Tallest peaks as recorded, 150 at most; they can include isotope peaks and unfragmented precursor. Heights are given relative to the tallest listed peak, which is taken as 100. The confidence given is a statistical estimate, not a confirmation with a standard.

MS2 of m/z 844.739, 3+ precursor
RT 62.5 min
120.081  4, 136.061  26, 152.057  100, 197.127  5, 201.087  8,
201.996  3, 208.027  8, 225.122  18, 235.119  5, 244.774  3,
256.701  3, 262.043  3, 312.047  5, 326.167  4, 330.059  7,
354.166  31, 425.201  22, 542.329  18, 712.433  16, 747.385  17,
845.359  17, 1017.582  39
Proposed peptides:
1. (pyro)-QLEALENDNFQDDPHAGLPQLGK	fairly high
Modifications: cyclisation to pyroglutamate on the N-terminus
Molecular formula: C110H166N30O39
Calculated mass: 2531.1928 Da
Matched intensity: 47%
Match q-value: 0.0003
Protein's organism: Homo sapiens
Order taken from the database: Q1-L2, L5-D13, P14-A16, G17-L18, P19-K23
Marked peaks: 542.329 is y5; 712.433 is y7; 1017.582 is y10; 225.122 is b2; 354.166 is b3; 425.201 is b4; 197.127 is a2; 326.167 is a3; 201.087 is EA internal; 235.119 is PH internal; 120.081 is imm. F

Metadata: Source organism: Homo sapiens. The sample: material: cancer cell line. The enzyme used for digestion was trypsin. The instrument in this experiment was Q Exactive Plus.